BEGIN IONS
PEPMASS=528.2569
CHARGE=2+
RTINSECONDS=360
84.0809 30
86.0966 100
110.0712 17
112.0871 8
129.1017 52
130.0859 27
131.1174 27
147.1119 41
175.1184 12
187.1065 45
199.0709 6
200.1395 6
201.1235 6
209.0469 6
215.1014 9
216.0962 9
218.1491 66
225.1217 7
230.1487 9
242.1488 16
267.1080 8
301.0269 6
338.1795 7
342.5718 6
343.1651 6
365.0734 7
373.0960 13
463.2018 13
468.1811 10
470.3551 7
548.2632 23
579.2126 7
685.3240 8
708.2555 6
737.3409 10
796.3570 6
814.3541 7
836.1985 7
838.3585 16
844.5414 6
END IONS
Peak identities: 147.11 y1 +K | 218.15 y2 +A | 548.26 y6 | 685.32 y7 +H | 343.17 y7 2+ | 814.35 y8 +E | 242.15 b2 +IQ | 838.36 b8 | 129.10 y1-H2O | 130.09 y1-NH3 | 200.14 y2-H2O | 201.12 y2-NH3 | 796.36 y8-H2O | 463.20 y9-NH3 2+ | 225.12 b2-NH3 | 216.10 int(GAS) | 267.11 int(EH) | 84.08 imm K-NH3 | 86.10 imm L/I | 110.07 imm H
Best hit: IQEHGASDAK
Confidence: 0.99
Molecular formula: C43H70N14O17
Precursor error: -4.8 ppm
Intensity explained: 68%
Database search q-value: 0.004
From protein: Uncharacterized protein (NITMOv2_4574, A0A0K2GK18)
Location: 217-226
Taxon: Nitrospira moscoviensis
Measured neutral mass: 1054.499 Da
Specificity: one end was not made by the enzyme
Order not fixed by the main ion series: I1-Q2, G5-D8

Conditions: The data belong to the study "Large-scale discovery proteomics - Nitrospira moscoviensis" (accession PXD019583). Sampled organism(s): Nitrospira moscoviensis. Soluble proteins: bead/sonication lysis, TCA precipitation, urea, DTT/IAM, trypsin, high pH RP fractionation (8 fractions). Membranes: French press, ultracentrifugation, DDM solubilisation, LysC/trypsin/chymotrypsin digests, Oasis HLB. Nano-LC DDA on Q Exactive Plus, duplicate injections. Recorded for this sample: run type: fraction series; strain: M-1; genome: NZ_CP011801.1; material: cells; medium: NOB mineral salts medium with nitrite; setting: membrane bioreactor, steady state; extract: soluble protein fraction, high pH reversed-phase fractionated; fraction: high pH fraction 1. The sample was digested using trypsin.